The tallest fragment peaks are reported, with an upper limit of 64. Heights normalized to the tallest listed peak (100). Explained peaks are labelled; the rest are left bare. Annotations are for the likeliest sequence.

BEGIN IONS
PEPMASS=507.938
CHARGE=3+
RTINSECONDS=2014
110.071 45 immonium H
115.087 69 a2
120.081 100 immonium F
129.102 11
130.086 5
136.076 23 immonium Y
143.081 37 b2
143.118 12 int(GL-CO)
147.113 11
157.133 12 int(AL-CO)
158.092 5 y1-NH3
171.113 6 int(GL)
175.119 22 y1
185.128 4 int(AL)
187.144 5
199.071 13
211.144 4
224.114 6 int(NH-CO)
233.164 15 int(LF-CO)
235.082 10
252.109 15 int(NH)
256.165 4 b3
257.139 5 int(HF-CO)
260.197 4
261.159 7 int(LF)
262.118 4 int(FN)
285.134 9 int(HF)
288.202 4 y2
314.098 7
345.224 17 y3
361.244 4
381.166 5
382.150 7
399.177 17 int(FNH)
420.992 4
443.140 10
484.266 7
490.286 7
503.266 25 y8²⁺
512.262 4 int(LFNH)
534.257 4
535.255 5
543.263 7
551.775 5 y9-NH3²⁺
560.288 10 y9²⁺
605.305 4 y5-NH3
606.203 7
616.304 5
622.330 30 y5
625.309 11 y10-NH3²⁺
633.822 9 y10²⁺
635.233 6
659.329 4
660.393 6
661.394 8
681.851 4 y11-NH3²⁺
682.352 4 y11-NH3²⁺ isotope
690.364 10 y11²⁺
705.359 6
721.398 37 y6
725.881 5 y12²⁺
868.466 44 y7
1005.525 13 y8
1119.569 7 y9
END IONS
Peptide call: AALFNHFVNYGLR (0.99)
Modified residues: none | Elemental formula: C72H104N20O17 | Calculated monoisotopic mass: 1520.7888 Da | Matched intensity: 79% | From protein: VanW-like protein (vanW_2, C7G5X1) | Protein positions: 64-76 | Species: Roseburia intestinalis | Order not fixed by the main ion series: N9-Y10

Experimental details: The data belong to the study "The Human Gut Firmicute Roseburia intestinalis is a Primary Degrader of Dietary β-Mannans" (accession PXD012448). The sample was sourced from Roseburia intestinalis L1-82. Experimental condition: strain: L1-82; genome: PRJNA30005; medium: YCFA with 0.5% acetylated galactoglucomannan; time: mid-exponential phase. The enzyme used for digestion was trypsin. Instrument: Q Exactive; fragmentation: HCD.